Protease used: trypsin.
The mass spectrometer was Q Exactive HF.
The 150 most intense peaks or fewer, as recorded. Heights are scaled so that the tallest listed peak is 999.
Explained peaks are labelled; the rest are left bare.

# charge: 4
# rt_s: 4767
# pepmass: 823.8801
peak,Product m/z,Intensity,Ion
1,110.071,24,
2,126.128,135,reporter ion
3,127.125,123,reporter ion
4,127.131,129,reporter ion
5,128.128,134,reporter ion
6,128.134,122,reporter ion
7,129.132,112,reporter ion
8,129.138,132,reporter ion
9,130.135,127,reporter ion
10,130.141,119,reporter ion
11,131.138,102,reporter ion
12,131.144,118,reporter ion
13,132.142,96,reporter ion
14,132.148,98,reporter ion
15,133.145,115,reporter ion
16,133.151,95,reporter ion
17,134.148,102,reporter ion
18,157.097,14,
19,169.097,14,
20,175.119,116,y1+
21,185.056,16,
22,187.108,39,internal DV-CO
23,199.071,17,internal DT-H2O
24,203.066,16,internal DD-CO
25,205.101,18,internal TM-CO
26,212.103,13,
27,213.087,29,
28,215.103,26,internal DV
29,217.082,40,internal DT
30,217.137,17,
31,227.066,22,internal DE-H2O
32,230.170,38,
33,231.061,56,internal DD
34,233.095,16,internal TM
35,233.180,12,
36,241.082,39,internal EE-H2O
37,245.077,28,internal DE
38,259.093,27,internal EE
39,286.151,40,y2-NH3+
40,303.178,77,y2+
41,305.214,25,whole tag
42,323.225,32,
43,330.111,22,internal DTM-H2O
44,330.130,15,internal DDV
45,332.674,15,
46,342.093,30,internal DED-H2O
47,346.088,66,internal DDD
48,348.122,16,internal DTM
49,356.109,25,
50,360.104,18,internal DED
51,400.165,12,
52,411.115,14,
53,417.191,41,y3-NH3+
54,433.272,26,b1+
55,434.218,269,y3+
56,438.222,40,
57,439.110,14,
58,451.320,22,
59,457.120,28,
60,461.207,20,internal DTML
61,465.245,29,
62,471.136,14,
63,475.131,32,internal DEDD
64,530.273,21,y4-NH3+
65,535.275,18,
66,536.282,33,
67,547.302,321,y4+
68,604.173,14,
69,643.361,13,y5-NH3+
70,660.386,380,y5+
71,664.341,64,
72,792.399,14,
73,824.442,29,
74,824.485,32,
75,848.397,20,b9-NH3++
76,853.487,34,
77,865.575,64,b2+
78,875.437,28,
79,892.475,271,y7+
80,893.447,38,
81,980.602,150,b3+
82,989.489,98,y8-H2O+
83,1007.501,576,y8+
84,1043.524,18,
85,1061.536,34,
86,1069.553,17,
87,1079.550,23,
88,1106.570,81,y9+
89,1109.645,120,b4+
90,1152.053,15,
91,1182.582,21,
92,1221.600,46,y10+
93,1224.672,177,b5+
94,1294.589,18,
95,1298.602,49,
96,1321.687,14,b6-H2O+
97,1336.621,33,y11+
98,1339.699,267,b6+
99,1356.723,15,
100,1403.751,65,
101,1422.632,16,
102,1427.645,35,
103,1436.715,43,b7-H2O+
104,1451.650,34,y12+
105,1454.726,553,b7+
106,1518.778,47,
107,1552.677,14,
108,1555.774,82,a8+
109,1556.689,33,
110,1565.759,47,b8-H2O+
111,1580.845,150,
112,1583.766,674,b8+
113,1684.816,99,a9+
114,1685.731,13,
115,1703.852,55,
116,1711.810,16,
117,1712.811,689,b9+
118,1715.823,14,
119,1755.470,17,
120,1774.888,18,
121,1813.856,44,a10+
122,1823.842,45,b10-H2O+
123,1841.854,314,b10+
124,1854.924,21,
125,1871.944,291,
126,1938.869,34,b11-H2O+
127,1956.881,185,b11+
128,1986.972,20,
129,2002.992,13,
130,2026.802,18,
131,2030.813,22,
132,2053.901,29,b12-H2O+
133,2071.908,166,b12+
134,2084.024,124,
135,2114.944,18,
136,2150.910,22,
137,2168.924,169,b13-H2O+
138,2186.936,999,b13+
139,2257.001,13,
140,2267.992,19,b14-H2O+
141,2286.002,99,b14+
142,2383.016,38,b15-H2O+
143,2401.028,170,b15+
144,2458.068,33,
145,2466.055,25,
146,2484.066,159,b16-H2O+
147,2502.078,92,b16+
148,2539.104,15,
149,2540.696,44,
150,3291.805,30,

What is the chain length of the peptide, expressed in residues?
A total of 22 residues.

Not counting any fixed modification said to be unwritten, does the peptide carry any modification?
Yes, it bears a TMTpro tag on the N-terminus and a TMTpro tag on K2.

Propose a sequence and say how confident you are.
1. [TMTpro]-QK[TMTpro]DEDDDEEEDDDVDTMLIMQR, very strong, 99%